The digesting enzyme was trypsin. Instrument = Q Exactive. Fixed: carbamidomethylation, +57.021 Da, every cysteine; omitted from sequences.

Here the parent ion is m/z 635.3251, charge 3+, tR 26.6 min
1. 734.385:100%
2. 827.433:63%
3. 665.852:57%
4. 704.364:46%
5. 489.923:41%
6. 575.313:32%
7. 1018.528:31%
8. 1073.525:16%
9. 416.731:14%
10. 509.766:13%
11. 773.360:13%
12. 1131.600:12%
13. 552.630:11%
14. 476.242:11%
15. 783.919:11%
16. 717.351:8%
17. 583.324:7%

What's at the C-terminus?
The residue is arginine (R).

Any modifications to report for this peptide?
Negative.

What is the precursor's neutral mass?
Subtract 1.00728 from the m/z and multiply the result by 3: 1902.953 Da.

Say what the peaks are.
- y4, 476.242
- y5 +V, 575.313
- y6 +E, 704.364
- y7^2+ +K, 416.731
- y9 +GE, 1018.528
- y9^2+, 509.766
- y10 +L, 1131.600
- y13^2+ +GAA, 665.852
- y14^2+ +H, 734.385
- y15^2+ +V, 783.919
- y16^2+ +S, 827.433
- b8, 773.360

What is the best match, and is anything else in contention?
SYSVHGAALGEKEVEATR - 99%

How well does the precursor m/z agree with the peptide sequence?
Error in ppm: +5.2 (calculated m/z 635.3218).

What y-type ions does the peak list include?
y4, y5, y6, y7, y9, y10, y13, y14, y15 and y16.

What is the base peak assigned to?
Peak at m/z 734.385, assigned y14^2+: the last 14 residues (HGAALGEKEVEATR), charge 2+.